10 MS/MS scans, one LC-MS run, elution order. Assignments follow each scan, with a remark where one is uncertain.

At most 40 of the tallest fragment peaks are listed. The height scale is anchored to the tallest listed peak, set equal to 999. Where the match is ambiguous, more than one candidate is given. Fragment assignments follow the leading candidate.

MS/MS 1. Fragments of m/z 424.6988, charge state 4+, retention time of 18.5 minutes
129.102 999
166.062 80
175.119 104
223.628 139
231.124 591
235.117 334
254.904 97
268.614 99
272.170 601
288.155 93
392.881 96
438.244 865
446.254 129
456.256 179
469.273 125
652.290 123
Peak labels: no ion series assigned
Top hit: no reliable match

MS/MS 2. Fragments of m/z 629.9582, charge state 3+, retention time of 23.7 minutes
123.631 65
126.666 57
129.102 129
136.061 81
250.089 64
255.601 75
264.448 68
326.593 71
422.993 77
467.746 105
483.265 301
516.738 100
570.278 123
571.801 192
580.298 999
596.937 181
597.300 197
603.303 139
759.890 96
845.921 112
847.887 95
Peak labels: no ion series assigned
Top hit: none found

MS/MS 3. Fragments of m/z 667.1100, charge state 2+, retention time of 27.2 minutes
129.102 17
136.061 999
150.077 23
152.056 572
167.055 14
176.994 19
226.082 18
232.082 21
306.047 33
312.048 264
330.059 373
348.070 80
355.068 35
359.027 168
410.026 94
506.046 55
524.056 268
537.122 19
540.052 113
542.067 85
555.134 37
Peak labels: no ion series assigned
Top hit: unidentified

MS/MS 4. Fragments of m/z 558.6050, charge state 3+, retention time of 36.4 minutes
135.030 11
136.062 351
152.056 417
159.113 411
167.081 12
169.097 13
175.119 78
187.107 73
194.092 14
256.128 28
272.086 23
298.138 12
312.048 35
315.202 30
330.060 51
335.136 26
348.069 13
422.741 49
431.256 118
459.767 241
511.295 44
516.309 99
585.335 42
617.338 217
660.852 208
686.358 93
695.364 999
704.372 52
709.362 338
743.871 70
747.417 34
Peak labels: 159.113: a2, 169.097: b2-H2O, 175.119: y1, 187.107: b2, 256.128: b3-H3PO4, 422.741: y8-NH3(2+), 431.256: y8(2+), 459.767: y9(2+), 511.295: y5, 516.309: y10(2+), 617.338: y12(2+), 660.852: y13(2+), 695.364: y14-H3PO4(2+)
Top hit: SVS[Phospho]SDSLGPPRPAPAR
Match probability: 0.90
Also possible: S[Phospho]VSSDSLGPPRPAPAR (prob. 0.05)
Error: -0.1 ppm; Stretches of unproven order: S1-V2, D5-S6, P9-R11, P12-A15

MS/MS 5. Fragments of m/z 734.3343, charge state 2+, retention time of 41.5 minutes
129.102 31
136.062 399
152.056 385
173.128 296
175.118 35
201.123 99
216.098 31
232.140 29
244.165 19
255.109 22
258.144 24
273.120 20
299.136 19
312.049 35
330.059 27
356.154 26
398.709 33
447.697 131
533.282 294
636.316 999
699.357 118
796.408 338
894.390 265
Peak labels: no ion series assigned
Top hit: no confident match

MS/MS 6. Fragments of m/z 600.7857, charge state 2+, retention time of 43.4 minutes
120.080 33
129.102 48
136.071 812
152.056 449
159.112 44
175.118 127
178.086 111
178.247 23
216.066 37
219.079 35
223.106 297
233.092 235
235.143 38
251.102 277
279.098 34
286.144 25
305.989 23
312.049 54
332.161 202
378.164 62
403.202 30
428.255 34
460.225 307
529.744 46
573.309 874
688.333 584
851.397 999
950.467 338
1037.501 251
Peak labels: 175.118: y1, 223.106: a2, 233.092: b2-H2O, 251.102: b2, 279.098: internal-DY, 332.161: b3-H2O, 851.397: y7, 950.467: y8, 1037.501: y9
Top hit: YSVLNDYNGR
Match probability: 0.40
Also possible: YSLVNDYNGR (prob. 0.20); something unlisted (prob. 0.40)

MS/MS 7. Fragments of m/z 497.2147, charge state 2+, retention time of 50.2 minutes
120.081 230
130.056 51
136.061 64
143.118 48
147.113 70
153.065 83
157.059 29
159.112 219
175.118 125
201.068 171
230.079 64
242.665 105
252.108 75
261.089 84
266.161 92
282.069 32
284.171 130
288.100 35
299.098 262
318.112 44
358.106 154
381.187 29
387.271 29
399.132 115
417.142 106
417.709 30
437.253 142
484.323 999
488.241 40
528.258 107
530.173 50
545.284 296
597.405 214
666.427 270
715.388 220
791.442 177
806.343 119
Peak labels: no ion series assigned
Top hit: no confident match

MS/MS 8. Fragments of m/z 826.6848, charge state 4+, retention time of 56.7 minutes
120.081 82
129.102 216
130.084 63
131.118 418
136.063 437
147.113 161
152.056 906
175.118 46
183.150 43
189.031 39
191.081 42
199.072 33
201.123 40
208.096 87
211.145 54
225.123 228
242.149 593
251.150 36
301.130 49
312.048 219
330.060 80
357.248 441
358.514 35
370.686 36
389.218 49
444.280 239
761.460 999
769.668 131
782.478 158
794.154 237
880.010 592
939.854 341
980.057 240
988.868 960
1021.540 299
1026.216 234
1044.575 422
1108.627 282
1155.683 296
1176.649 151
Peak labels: 120.081: imm(F), 129.102: y1-H2O, 130.084: y1-NH3, 147.113: y1, 183.150: internal-PL-CO, 201.123: internal-SL, 211.145: internal-PL, 225.123: b2-NH3, 242.149: b2, 301.130: internal-YH, 357.248: y3, 389.218: b3, 444.280: y4, 761.460: y13(2+), 782.478: y7, 880.010: y16-H3PO4(2+), 980.057: y18-H3PO4(2+), 1021.540: y26(3+), 1044.575: y19-H3PO4(2+), 1108.627: y20-H3PO4(2+), 1155.683: y10
Top hit: IQFTSLYHKEEAPAS[Phospho]PLRPLYPQISPLK
Match probability: 0.90
Also possible: none close
Error: -0.1 ppm; Stretches of unproven order: I1-Q2, T4-S15, P16-R18, P19-Y21, P22-I24, P26-L27

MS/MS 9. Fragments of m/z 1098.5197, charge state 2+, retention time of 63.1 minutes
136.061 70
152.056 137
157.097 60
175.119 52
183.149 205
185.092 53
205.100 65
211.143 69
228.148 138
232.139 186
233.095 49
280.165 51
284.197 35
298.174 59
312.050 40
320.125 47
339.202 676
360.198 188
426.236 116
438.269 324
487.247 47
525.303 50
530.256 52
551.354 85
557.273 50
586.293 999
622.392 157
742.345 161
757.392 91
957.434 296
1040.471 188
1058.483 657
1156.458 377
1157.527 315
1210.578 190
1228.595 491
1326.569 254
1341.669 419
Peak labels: 157.097: internal-SP-CO, 175.119: y1, 183.149: internal-PI-CO, 185.092: internal-SP, 205.100: a2, 211.143: internal-PI, 232.139: y2, 233.095: b2, 280.165: internal-SPI-H2O, 284.197: internal-VLA, 298.174: internal-SPI, 320.125: b3, 339.202: internal-PIQ, 360.198: y3, 426.236: internal-SPIQ, 438.269: internal-PIQV, 530.256: b5, 551.354: internal-PIQVL, 586.293: y5, 622.392: internal-PIQVLA, 742.345: y7-H3PO4, 757.392: b7, 957.434: y10-H3PO4, 1058.483: y11-H3PO4, 1156.458: y11, 1228.595: y13-H3PO4, 1326.569: y13, 1341.669: y14-H3PO4
Top hit: TMSPIQVLAVTGSASS[Phospho]PEQGR
Match probability: 0.85
Also possible: TMSPIQVLAVTGSAS[Phospho]SPEQGR (prob. 0.10)
Error: -2.0 ppm; Stretches of unproven order: T1-M2, P4-I5, Q6-V7, A9-V10, T11-S16, P17-E18

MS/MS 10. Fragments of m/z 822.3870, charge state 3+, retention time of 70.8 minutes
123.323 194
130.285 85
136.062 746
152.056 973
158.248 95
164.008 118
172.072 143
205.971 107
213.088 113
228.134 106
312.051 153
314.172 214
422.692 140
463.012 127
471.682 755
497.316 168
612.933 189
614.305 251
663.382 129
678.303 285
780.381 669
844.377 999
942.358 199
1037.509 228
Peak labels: no ion series assigned
Top hit: no confident match

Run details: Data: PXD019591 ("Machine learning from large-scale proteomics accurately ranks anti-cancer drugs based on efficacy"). The sample comes from Homo sapiens. Conditions of this sample: material: cancer cell line. Protease: trypsin. The mass spectrometer used for acquisition was Q Exactive Plus.